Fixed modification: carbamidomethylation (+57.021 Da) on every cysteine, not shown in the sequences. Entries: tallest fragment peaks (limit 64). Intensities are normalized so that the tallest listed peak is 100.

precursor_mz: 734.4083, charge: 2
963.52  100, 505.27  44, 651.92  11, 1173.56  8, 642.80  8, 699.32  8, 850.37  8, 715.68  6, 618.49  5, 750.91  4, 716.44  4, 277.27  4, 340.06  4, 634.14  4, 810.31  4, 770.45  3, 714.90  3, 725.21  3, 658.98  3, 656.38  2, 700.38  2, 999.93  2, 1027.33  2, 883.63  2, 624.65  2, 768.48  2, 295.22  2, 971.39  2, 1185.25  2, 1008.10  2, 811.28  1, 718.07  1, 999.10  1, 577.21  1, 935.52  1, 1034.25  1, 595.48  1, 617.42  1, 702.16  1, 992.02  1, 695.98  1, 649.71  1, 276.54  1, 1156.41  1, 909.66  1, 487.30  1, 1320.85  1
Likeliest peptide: KFSISSSIIPLEF
Probability: 80%
Next best: none close
Precursor neutral mass: 1466.802 Da
Matched peaks: y4 at 505.27 | y5 at 618.49 | b8 at 850.37 | b9 at 963.52 | b11 at 1173.56 | b12 2+ at 651.92 | y2-H2O at 277.27

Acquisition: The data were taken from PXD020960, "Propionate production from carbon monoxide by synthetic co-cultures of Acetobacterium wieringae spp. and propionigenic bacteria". The study's record names Acetobacterium wieringae and Anaerotignum neopropionicum DSM 3847. The protease here was trypsin. Peptides were fragmented with CID and the spectra were recorded on LTQ Orbitrap. The fragment scans are low resolution (about ±0.5 m/z).